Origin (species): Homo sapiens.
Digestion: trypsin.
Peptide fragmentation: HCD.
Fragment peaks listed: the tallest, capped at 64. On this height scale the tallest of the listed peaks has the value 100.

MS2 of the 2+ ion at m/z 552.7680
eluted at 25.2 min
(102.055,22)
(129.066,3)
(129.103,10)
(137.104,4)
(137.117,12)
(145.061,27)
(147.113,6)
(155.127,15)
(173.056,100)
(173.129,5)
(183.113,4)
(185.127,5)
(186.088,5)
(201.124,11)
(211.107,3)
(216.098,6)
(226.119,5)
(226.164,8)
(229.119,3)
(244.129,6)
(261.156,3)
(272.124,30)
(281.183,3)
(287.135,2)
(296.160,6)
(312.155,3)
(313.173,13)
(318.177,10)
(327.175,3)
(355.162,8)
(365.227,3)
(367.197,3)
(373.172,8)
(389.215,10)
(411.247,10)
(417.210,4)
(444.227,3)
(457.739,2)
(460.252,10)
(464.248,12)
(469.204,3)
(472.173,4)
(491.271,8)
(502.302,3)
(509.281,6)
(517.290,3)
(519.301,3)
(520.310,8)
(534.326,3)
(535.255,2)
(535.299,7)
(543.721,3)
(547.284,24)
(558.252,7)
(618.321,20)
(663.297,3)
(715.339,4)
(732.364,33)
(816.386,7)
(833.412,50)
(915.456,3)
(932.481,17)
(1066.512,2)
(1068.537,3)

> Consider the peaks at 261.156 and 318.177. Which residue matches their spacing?
The separation is 57.021, consistent with glycine (G) at residue mass 57.021.

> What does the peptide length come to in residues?
11 residues.

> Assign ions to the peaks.
y1 +K at 147.113, y2 +N at 261.156, y3 +G at 318.177, y4 +A at 389.215, y5 +A at 460.252, y6 +S at 547.284, y7 +A at 618.321, y8 +N at 732.364, y9 +T at 833.412, y9^2 at 417.210, y10 +V at 932.481, b1 +(+43.01)-E at 173.056, b2 +V at 272.124, b3 +T at 373.172, b5 +NA at 558.252, y1-H2O at 129.103, y8-NH3 at 715.339, y9-NH3 at 816.386, y10-NH3 at 915.456, y10-H2O^2 at 457.739, b3-H2O at 355.162, b4-H2O at 469.204, a1 at 145.061, a2 at 244.129, int. AG at 129.066, int. VT-CO at 173.129, int. VT-H2O at 183.113, int. NA at 186.088, int. VT at 201.124, int. TN at 216.098, int. TNA at 287.135, immonium E at 102.055

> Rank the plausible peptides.
#1 (+43.01)-EVTNASAAGNK | very high